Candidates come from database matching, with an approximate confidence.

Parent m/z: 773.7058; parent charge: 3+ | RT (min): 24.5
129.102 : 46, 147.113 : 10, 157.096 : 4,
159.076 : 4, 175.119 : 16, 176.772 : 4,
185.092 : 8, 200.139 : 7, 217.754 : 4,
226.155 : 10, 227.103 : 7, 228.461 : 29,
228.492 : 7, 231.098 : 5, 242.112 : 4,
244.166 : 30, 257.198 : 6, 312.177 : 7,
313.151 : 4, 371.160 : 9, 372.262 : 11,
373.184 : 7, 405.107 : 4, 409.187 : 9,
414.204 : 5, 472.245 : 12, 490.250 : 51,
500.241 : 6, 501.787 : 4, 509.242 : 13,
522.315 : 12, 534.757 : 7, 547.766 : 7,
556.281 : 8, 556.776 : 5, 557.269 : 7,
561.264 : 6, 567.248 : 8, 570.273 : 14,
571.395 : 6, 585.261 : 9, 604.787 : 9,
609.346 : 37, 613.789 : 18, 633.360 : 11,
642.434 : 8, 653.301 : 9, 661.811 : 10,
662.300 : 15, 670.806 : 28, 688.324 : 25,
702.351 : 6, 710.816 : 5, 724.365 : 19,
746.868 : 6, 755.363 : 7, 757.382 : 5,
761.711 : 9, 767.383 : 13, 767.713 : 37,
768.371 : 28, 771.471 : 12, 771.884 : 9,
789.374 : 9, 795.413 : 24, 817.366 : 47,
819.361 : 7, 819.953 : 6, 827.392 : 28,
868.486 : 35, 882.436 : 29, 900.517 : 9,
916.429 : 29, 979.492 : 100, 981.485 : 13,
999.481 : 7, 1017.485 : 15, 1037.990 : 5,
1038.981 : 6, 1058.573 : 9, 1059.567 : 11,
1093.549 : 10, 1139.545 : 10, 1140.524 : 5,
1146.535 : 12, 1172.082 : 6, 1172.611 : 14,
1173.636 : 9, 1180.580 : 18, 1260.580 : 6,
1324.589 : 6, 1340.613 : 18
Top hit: GGPESRKDPSGASNPSADSPLHR [very high, 99%]
Modified residues: none | Elemental formula: C94H151N33O36 | Precursor mass error: -1.9 ppm | Share of listed intensity explained: 48% | Backbone bonds with an ion: 12 of 22 | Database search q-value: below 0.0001 | Protein match: Hepatocyte nuclear factor 3-alpha (FOXA1, P55317) | Organism: Homo sapiens | Order taken from the database: G1-D8, P9-G11, P20-L21
Fragment assignments:
  157.096 internal PS-CO
  159.076 internal AS
  175.119 y1
  185.092 internal PS
  227.103 internal PE
  242.112 internal PSG
  312.177 y2
  313.151 internal PSGA
  373.184 internal ESR
  414.204 b8^2
  490.250 y9^2
  522.315 y4
  534.757 b11^2
  561.264 b12-H2O^2
  567.248 b6-NH3
  570.273 b12^2
  604.787 b13-H2O^2
  609.346 y5
  613.789 b13^2
  661.811 b14-H2O^2
  662.300 b14-NH3^2
  670.806 b14^2
  710.816 b15-NH3^2
  724.365 y6
  746.868 y15^2
  767.713 prec-H2O^3
  789.374 b17-H2O^2
  795.413 y7
  827.392 b8
  882.436 y8
  979.492 y9
  981.485 y19-NH3^2
  1093.549 y10
  1139.545 b12
  1180.580 y11
  1340.613 b14

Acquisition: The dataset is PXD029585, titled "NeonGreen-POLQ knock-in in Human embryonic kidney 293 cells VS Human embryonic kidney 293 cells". Sample source (organism): Homo sapiens. Sample details: strain: HEK-293T; material: nuclear extract; extract: mNeonGreen-Trap immunoprecipitation. The sample was digested using trypsin. Spectra were recorded on Orbitrap Exploris 480 using HCD fragmentation.